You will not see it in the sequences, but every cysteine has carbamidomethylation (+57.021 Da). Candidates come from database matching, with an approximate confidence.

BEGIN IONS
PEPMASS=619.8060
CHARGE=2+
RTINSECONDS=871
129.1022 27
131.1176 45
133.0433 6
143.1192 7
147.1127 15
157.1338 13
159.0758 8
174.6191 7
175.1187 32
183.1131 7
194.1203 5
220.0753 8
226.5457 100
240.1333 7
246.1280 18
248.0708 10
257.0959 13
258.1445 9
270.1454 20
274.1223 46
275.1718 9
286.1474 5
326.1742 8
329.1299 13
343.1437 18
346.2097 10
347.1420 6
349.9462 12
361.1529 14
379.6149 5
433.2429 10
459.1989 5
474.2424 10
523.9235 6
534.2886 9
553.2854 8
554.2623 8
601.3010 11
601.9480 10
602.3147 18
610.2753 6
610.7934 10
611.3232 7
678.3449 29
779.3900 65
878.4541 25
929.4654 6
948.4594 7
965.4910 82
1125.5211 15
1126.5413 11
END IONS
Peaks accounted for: 129.1022 = y1-H2O, 133.0433 = C(cam) immonium, 147.1127 = y1, 159.0758 = int(TG), 220.0753 = int(CS-CO), 246.1280 = a2, 248.0708 = int(CS), 258.1445 = y2-NH3, 274.1223 = b2, 275.1718 = y2, 343.1437 = b3-H2O, 346.2097 = y3, 361.1529 = b3, 433.2429 = y4, 474.2424 = y10-H2O++, 534.2886 = y5, 554.2623 = y11-H2O++, 678.3449 = y7, 779.3900 = y8, 878.4541 = y9, 948.4594 = y10-NH3, 965.4910 = y10, 1125.5211 = y11
Peptide: LCSVTGSTSAQK (0.99)
Modifications: only the fixed ones | Calculated monoisotopic mass: 1237.5973 Da | Error: +0.2 ppm | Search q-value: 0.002 | Termini: one end was not made by the enzyme | Residues whose order the peaks leave open: G6-S7

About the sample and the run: Experimental condition: material: tomb wall material. Proteins were proteolysed with trypsin. Recorded on Orbitrap Exploris 480.